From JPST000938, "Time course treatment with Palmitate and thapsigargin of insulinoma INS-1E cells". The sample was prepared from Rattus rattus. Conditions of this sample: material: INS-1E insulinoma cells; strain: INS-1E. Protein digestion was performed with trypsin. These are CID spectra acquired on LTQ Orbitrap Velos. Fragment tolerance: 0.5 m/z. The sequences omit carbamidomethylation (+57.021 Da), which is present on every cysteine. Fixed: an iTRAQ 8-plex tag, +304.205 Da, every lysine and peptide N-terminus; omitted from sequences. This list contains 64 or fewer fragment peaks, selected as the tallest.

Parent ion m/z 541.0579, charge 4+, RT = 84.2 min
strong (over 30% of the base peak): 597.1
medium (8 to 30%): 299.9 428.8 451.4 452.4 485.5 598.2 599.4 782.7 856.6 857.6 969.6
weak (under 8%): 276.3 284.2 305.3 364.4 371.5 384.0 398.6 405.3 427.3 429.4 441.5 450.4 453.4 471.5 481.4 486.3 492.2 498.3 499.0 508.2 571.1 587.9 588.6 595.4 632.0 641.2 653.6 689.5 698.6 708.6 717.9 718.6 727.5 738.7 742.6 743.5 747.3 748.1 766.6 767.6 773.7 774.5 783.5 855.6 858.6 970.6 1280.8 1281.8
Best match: FFQELPTLDPAFK
Posterior probability: 99%
Modified residues: only the fixed ones | Chemical formula: C90[13C]14H157N21[15N]2O26 | Monoisotopic mass: 2160.2081 Da | Backbone bonds with an ion: 6 of 12 | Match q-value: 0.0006 | From protein: Pyridoxal-dependent decarboxylase domain-containing protein 1 (Pdxdc1, A0A1W2Q6L1) | Residues: 431-443 | Neutral mass: 2160.202 Da | Residues the ladder does not order: F1-E4, P6-L8, P10-A11
Fragment annotation: 451.4 -> y1, 299.9 -> y2^2, 766.6 -> y4, 384.0 -> y4^2, 597.1 -> y8^2, 653.6 -> y9^2, 856.6 -> b4, 428.8 -> b4^2, 969.6 -> b5, 485.5 -> b5^2, 1280.8 -> b8, 698.6 -> b9^2, 782.7 -> b11^2, 587.9 -> y8-H2O^2, 632.0 -> b8-H2O^2, 767.6 -> y4 iso1, 857.6 -> b4 iso1, 970.6 -> b5 iso1